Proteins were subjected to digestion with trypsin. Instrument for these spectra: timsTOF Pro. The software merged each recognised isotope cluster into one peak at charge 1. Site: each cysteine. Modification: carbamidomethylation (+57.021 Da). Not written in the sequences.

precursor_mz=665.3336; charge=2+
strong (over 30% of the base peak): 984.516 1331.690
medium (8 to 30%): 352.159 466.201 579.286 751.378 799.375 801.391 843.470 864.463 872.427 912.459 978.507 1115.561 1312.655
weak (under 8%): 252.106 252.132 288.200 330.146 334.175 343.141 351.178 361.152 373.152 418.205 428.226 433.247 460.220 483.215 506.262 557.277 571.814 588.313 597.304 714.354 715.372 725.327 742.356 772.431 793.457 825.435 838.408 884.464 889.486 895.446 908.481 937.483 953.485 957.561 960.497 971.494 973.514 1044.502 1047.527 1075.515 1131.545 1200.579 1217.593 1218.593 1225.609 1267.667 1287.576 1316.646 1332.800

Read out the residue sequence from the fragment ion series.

A precursor at m/z 665.3336 with charge 2+ means a neutral mass of 1328.653 Da.

Take water plus a proton (19.018) as the start and read the y series from the C-terminus:
y? 418.205: +399.187 = unidentified residues
y? 588.313: +170.108 = a gap that may be A + V, or G + L/I (this step gives no order)
y? 751.378: +163.065 = Y
y? 864.463: +113.085 = L/I
y? 978.507: +114.044 = N
y? 1115.561: +137.054 = H
Final y -> MH+: 214.10 = a gap that may be D + V (this step gives no order)

b series (read from the N-terminus; start 1.007, a proton):
b? 352.159: +351.152 = unidentified residues
b? 466.201: +114.042 = N
b? 579.286: +113.085 = L/I
b? 742.356: +163.070 = Y
b? 799.375: +57.019 = G
b? 912.459: +113.084 = L/I
b? 1075.515: +163.056 = Y
Between the last b ion and the whole peptide (MH+ - H2O): 236.13 = a gap that may be H + V (this step gives no order)

From these steps alone: (214.10 Da)HNLYGLY(236.13 Da). L = Leu or Ile.

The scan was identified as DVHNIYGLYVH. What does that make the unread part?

214.10 Da is DV, whose residues add up to 214.095.
236.13 Da is VH, whose residues add up to 236.127.
Total: 1328.651 Da calculated, 1328.653 Da from the precursor.

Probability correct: 99%
Annotated peaks: 334.18 (internal IYG), 351.18 (internal VHN), 352.16 (b3), 418.21 (y3), 433.25 (internal GLYV), 466.20 (b4), 579.29 (b5), 588.31 (y5), 714.35 (a6), 725.33 (b6-17), 742.36 (b6), 751.38 (y6), 799.38 (b7), 864.46 (y7), 884.46 (a8), 895.45 (b8-17), 912.46 (b8), 978.51 (y8), 1047.53 (a9), 1075.52 (b9), 1115.56 (y9)